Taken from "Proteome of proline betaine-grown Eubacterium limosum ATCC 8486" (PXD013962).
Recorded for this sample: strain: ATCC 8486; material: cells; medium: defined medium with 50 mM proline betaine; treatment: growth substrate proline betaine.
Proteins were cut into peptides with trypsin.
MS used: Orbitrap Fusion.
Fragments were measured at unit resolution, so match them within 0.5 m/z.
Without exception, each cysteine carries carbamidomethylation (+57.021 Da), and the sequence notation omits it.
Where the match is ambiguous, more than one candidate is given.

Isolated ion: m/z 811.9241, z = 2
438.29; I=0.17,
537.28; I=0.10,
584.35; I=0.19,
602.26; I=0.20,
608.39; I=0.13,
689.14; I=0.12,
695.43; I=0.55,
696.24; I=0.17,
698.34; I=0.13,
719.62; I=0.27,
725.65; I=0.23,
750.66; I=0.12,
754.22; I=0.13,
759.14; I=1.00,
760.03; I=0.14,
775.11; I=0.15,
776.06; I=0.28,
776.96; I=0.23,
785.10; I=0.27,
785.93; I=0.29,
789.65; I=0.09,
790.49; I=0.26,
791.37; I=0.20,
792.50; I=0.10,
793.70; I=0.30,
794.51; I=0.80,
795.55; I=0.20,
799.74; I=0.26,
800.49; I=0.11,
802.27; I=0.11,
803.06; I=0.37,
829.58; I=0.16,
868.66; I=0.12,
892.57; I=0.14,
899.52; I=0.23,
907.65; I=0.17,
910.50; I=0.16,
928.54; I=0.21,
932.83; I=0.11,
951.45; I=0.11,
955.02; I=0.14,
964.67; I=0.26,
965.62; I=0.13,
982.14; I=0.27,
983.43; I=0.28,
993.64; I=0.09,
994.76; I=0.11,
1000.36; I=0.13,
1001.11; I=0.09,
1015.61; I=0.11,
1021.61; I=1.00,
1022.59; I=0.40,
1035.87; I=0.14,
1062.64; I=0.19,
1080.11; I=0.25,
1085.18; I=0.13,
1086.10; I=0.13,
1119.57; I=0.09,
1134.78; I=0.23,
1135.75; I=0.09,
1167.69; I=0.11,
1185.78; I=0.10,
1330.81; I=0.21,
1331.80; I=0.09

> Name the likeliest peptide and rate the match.
GTSDQLGGIVSAVYGAK (confident, 99%)

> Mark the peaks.
- 438.29: y4
- 537.28: y5
- 584.35: b6-18
- 602.26: b6
- 608.39: y6
- 695.43: y7
- 696.24: y7 M+1
- 698.34: b8-18
- 794.51: y8
- 795.55: y8 M+1
- 803.06: precursor-18^2
- 829.58: b9
- 907.65: y9
- 910.50: b10-18
- 928.54: b10
- 964.67: y10
- 965.62: y10 M+1
- 1015.61: b11
- 1021.61: y11
- 1022.59: y11 M+1
- 1134.78: y12
- 1135.75: y12 M+1
- 1167.69: b13-18
- 1185.78: b13
- 1330.81: b14-18
- 1331.80: b14-18 M+1

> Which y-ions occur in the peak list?
y4, y5, y6, y7, y8, y9, y10, y11 and y12.

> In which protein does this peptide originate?
Selenium metabolism hydrolase (B2M23_18850, A0AAC9W522), residues 107 to 123 (not unique: other genes encoding it, 1).